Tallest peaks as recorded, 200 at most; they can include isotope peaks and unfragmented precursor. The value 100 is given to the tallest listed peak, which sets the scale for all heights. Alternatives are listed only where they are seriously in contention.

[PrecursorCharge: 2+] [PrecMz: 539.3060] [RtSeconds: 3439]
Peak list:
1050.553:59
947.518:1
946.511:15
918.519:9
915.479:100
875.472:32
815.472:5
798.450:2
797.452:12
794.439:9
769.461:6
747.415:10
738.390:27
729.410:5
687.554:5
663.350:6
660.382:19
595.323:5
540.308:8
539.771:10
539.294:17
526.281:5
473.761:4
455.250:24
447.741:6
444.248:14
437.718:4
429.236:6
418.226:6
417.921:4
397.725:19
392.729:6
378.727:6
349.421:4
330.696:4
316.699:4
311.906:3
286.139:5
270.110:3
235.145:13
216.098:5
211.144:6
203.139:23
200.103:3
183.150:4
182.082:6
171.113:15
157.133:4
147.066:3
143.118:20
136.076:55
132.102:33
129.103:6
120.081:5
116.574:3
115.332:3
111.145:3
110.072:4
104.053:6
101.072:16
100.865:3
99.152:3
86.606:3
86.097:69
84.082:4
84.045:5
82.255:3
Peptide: YVRQLSQAL
Assignment confidence: high, 98%
Lower-ranked matches: none in contention
Formula: C48H80N14O14 | Share of listed intensity explained: 42% | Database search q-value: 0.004 | Protein: Inverted formin-2 (INF2, Q27J81) | Species: Homo sapiens | Measured neutral mass: 1076.597 Da
Marked peaks: 86.097 = imm. L/I; 136.076 = imm. Y; 132.102 = y(1); 875.472 = b(7); 203.139 = y(2); 660.382 = b(5); 101.072 = imm. Q; 946.511 = b(8); 235.145 = a(2); 747.415 = b(6); 918.519 = a(8); 418.226 = y(4); 429.236 = b(7)-H2O++; 815.472 = y(7); 84.045 = imm. Q-NH3; 216.098 = int. SQ; 729.410 = b(6)-H2O; 473.761 = b(8)++; 330.696 = b(5)++; 200.103 = int. QA; 947.518 = b(8) isotope

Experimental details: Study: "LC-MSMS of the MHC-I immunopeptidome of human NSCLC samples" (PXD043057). The specimen is from Homo sapiens. Experimental condition: material: lung tumor tissue; clinical group: non-small cell lung carcinoma; extract: MHC class I immunoprecipitation (W6/32), eluted peptides. These peptides were analyzed without prior protease digestion. MS/MS acquired on orbitrap.